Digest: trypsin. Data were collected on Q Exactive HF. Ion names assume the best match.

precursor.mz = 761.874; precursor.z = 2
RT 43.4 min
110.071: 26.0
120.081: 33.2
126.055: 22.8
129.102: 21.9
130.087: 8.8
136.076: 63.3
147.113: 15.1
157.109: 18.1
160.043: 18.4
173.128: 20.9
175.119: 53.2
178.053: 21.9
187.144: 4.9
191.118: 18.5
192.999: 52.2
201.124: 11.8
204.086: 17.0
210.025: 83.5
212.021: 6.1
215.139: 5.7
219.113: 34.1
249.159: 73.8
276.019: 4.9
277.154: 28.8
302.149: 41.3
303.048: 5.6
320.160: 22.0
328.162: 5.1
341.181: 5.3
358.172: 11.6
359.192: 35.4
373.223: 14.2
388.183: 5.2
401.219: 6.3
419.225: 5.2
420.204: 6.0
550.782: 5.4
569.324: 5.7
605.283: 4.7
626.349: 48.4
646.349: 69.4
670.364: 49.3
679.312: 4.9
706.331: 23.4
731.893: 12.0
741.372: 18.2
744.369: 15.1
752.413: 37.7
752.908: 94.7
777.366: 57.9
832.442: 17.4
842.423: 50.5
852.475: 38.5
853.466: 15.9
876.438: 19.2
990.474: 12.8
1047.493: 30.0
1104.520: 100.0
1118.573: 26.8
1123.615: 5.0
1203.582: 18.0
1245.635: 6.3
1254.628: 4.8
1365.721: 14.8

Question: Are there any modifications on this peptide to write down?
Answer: No, none.

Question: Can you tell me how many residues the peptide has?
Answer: 16 residues long.

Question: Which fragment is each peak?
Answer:
mz,ion
120.08,F immonium
157.11,y1-H2O
175.12,y1
191.12,a2
219.11,b2
302.15,b3-H2O
320.16,b3
328.16,internal-VGGN
358.17,internal-ATNA
401.22,b4-H2O
419.23,b4
420.20,y4
605.28,y6
706.33,y7
777.37,y8
876.44,y9
990.47,y10
1047.49,y11
1104.52,y12
1203.58,y13

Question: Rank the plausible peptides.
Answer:
1. FATVGGNVATNAGGMR | 99%

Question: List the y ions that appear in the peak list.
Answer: y1, y4, y6, y7, y8, y9, y10, y11, y12 and y13.

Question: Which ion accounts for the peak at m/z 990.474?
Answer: The annotation at m/z 990.474 is y10, which stands for the last 10 residues (NVATNAGGMR), charge 1+.

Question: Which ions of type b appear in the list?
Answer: b2, b3 and b4.